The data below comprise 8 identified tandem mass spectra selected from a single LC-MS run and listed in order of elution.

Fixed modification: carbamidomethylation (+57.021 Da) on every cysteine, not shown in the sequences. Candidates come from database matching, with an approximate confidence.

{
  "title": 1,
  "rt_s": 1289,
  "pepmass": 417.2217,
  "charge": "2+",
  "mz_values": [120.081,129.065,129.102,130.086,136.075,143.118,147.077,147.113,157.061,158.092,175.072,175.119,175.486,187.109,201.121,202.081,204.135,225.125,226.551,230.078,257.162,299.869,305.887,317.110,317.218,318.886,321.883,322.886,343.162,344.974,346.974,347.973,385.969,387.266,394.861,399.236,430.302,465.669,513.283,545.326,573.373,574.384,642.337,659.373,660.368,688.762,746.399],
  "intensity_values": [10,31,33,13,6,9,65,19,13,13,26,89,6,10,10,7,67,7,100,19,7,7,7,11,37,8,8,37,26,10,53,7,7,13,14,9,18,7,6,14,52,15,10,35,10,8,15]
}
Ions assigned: 129.102 [y1-H2O] | 130.086 [y1-NH3] | 147.077 [a2] | 147.113 [y1] | 157.061 [b2-H2O] | 175.072 [b2] | 187.109 [y2-NH3] | 204.135 [y2] | 317.110 [int SND] | 317.218 [y3] | 343.162 [int NDL] | 430.302 [y4] | 545.326 [y5] | 659.373 [y6] | 746.399 [y7]
Candidate: SSNDLLGK
Confidence: near certain, 99%
Other contenders: nothing close

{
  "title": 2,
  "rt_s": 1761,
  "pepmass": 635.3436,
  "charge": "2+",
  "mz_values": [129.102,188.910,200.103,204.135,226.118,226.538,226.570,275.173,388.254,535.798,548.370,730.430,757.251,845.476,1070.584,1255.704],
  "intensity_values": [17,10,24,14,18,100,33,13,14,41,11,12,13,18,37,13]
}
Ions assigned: 129.102 [y1-H2O] | 200.103 [b2] | 204.135 [y2] | 226.118 [int QP] | 275.173 [y3] | 388.254 [y4] | 535.798 [y10(2+)] | 845.476 [y8] | 1070.584 [y10]
Candidate: AQPQDTQILAGK
Confidence: very likely, 90%
Other contenders: nothing close

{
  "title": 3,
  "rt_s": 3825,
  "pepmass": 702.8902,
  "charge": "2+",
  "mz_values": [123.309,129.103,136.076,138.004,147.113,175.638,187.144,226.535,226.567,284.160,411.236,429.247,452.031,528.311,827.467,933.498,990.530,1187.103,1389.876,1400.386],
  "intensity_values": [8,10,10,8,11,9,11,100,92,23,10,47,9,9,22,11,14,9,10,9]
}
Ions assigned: 129.103 [y1-H2O] | 136.076 [imm Y] | 147.113 [y1] | 284.160 [b3-H2O] | 411.236 [y4-H2O] | 429.247 [y4] | 528.311 [y5] | 827.467 [y8] | 990.530 [y9]
Candidate: VTTLYGIEVPQGK
Confidence: very likely, 90%
Other contenders: nothing close

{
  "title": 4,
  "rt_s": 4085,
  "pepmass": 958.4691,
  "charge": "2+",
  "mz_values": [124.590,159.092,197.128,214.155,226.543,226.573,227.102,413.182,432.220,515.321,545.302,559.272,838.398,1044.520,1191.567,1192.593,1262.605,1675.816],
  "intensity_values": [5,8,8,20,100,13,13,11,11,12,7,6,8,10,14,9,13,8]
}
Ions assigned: 159.092 [imm W] | 214.155 [a2] | 413.182 [int PEW] | 432.220 [y4] | 545.302 [y5] | 1191.567 [y10] | 1262.605 [y11]
Candidate: QLPEWAFNQQEINGNK
Confidence: very likely, 90%
Other contenders: nothing close

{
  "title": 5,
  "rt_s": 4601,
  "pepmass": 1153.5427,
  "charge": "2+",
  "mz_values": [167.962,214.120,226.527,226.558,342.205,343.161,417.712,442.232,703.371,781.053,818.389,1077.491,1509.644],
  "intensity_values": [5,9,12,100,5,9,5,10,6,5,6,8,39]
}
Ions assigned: 214.120 [b2] | 342.205 [int EVI] | 343.161 [b3] | 442.232 [b4] | 703.371 [y7] | 818.389 [y8] | 1077.491 [y11] | 1509.644 [y15]
Candidate: NVEVIELPGYDGSDDAETVAGR
Confidence: very likely, 90%
Other contenders: nothing close

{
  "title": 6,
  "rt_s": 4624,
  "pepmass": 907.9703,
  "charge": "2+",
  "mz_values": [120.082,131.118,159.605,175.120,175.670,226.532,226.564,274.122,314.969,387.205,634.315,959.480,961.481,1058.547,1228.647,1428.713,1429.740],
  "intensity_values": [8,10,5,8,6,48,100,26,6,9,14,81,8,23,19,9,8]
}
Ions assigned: 175.120 [y1] | 274.122 [b2] | 387.205 [b3] | 634.315 [y6] | 959.480 [y9] | 1058.547 [y10] | 1228.647 [y12]
Candidate: ICIAEGLVPLDTSPSSR
Confidence: very likely, 90%
Other contenders: nothing close

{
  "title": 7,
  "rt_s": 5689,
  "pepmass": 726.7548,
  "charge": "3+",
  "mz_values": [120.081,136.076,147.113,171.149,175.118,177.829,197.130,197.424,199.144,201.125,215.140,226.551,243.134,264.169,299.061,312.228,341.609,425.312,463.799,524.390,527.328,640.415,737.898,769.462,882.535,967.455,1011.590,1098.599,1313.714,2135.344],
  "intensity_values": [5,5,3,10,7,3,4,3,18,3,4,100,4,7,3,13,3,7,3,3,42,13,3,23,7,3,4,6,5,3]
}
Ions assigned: 171.149 [a2] | 175.118 [y1] | 199.144 [b2] | 215.140 [int EL-CO] | 243.134 [int EL] | 264.169 [y5(2+)] | 312.228 [b3] | 425.312 [b4] | 524.390 [b5] | 527.328 [y5] | 640.415 [y6] | 769.462 [y7] | 882.535 [y8] | 1011.590 [y9] | 1098.599 [y10] | 1313.714 [y13]
Candidate: VVLLVNNLGGTSELELPGVVR
Confidence: near certain, 99%
Other contenders: nothing close

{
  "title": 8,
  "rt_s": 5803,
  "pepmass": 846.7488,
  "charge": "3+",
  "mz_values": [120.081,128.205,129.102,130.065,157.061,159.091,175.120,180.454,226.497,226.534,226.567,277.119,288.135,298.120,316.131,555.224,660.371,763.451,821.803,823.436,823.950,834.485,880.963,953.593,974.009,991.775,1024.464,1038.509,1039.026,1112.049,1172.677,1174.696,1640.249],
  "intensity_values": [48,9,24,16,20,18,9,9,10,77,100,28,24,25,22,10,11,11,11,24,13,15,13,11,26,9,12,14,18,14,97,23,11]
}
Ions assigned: 120.081 [imm F] | 159.091 [imm W] | 175.120 [y1] | 277.119 [int FE] | 288.135 [a2] | 298.120 [b2-H2O] | 316.131 [b2] | 763.451 [y7] | 823.436 [y15(2+)] | 834.485 [y8] | 880.963 [y16(2+)] | 974.009 [y17(2+)] | 1038.509 [y18(2+)] | 1112.049 [y19(2+)] | 1172.677 [y11]
Candidate: EWFEWDDETKPLQAGTGLIFR
Confidence: very likely, 90%
Other contenders: nothing close

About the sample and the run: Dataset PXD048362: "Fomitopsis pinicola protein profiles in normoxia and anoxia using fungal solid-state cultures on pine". Taxon: Fomitopsis pinicola. Shotgun proteomics compared the brown-rot fungus Fomitopsis pinicola grown in solid-state culture on pine wood under normoxia (air) and anoxia (nitrogen). The aim was to characterise the molecular changes, including wood-degrading enzymes, induced by each atmosphere. Protease for the digest: trypsin. MS instrument: Orbitrap Exploris 480.